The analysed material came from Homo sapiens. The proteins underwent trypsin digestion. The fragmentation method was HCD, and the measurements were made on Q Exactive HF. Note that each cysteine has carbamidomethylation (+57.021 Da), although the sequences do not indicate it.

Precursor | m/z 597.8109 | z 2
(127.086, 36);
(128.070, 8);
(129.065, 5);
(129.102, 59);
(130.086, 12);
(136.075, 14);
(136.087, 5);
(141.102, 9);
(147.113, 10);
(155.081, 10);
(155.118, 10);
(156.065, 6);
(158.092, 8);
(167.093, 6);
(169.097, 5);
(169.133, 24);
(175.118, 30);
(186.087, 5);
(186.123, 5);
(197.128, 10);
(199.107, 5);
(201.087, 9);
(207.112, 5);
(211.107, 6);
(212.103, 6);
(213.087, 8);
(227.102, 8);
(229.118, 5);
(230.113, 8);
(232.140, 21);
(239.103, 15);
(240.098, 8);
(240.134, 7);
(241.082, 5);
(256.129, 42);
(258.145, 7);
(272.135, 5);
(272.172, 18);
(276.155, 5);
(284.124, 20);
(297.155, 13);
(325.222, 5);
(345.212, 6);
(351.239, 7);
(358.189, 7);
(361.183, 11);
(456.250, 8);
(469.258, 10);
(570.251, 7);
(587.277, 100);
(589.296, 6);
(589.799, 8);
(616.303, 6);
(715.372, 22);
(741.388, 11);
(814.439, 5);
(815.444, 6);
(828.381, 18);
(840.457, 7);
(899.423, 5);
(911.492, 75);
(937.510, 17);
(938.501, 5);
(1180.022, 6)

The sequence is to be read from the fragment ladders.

The 2+ precursor ion, m/z 597.8109, has neutral mass 1193.607 Da.

y ions in order from the C-terminus, measured from water plus a proton (19.018):
y1 175.118: +156.100 = R
y2 232.140: +57.022 = G
y3 361.183: +129.043 = E
y5 587.277: +226.094 = a gap, perhaps E + P
y6 715.372: +128.095 = K
y7 814.439: +99.067 = V
y8 911.492: +97.053 = P
Gap between the last y ion and the whole peptide (MH+): 283.12 = a gap, perhaps P + W

b fragments, read from the N-terminus, starting with one proton (1.007):
b? 155.081: +154.074 = a gap, perhaps G + P
b? 284.124: +129.043 = E

What the steps support is <gap 154.074>EPVK<gap 226.094>EGR; they leave the rest open.

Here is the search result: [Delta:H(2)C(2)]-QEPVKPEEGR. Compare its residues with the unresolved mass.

The gap of 154.074 is [Delta:H(2)C(2)]-Q, calculated 154.074.
The gap of 226.094 is PE, calculated 226.095.
Whole peptide: calculated 1193.604 Da, measured 1193.607.

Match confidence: good, 90%
Fragment assignments:
a1 127.09
b1 155.08
y1-17 158.09
internal PV-28 169.13
y1 175.12
internal PV 197.13
internal EP-28 199.11
internal EP 227.10
y2 232.14
a2 256.13
b2 284.12
internal PVK 325.22
y6(2+) 358.19
y3 361.18
y8(2+) 456.25
y5-17 570.25
y5 587.28
precursor-17(2+) 589.30
precursor-17(2+) iso1 589.80
y6 715.37
y7 814.44
y8 911.49